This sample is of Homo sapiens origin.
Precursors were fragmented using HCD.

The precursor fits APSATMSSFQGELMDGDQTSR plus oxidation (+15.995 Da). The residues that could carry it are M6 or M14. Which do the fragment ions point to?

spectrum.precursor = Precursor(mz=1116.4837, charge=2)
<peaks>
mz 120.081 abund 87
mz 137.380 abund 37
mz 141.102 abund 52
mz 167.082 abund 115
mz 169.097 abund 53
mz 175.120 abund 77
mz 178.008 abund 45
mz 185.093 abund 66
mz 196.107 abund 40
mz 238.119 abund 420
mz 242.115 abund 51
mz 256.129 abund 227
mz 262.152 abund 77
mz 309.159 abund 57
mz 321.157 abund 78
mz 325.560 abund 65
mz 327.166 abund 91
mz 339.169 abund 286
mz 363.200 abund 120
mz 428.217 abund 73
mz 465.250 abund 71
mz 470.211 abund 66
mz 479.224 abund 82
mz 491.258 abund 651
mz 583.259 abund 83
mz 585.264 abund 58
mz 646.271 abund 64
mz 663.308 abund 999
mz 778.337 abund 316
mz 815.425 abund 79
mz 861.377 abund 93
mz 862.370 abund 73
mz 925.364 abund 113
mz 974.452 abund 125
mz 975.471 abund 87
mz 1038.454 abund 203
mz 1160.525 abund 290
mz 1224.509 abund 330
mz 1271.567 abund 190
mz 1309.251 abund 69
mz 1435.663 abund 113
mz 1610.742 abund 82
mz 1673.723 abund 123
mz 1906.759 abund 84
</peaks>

M14 bears the modification, and the peptide is APSATMSSFQGELM(ox)DGDQTSR. y9+ at 1038.454, y11+ at 1224.509 and y15+ at 1673.723 can be matched with the modification on M14, but not with it on M6.

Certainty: 99%
Peak labels: Imm-F = 120.081 | a2+ = 141.102 | internal PS-H2O = 167.082 | b2+ = 169.097 | y1+ = 175.120 | internal PS = 185.093 | b3-H2O+ = 238.119 | b3+ = 256.129 | y2+ = 262.152 | b4-H2O+ = 309.159 | b4+ = 327.166 | y3+ = 363.200 | b5+ = 428.217 | y4+ = 491.258 | y6-NH3+ = 646.271 | y6+ = 663.308 | y7+ = 778.337 | y8-CH4SO+ = 861.377 | b9-H2O+ = 862.370 | y8+ = 925.364 | y9-CH4SO+ = 974.452 | y9+ = 1038.454 | y11-CH4SO+ = 1160.525 | y11+ = 1224.509 | y15+ = 1673.723